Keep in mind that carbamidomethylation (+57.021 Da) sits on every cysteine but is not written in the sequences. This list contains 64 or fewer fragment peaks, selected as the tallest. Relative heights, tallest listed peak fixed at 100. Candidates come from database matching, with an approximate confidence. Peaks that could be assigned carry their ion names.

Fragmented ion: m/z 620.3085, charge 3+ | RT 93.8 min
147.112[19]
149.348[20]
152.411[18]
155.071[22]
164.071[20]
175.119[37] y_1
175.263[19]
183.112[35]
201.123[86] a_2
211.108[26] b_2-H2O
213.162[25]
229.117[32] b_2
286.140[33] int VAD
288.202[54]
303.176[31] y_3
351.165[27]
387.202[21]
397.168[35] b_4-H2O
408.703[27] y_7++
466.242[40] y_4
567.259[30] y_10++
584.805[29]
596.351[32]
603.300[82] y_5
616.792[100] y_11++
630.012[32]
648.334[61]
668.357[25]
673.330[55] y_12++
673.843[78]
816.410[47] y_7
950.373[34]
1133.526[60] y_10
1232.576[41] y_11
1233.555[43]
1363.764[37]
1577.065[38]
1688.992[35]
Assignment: EVADVLVD(-18.01)GYNVHYGAR, 85% or other, 15%
Formula: C83H123N23O26
Theoretical neutral mass: 1857.9010 Da
Precursor error: +1.5 ppm
Matched intensity: 51%
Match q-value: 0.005
Taxon: Homo sapiens

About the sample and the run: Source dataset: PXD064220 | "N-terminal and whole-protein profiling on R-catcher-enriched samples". Sample origin: Homo sapiens. The sample: material: cell line lysate, R-catcher-enriched proteins; treatment: R-catcher pull-down (N-terminal arginylation binder); extract: whole-protein tryptic digest, high-pH RPLC fractionated; fraction: high-pH fraction 12. Digestion of the proteins employed trypsin. Precursors were fragmented using HCD; instrument: Q Exactive.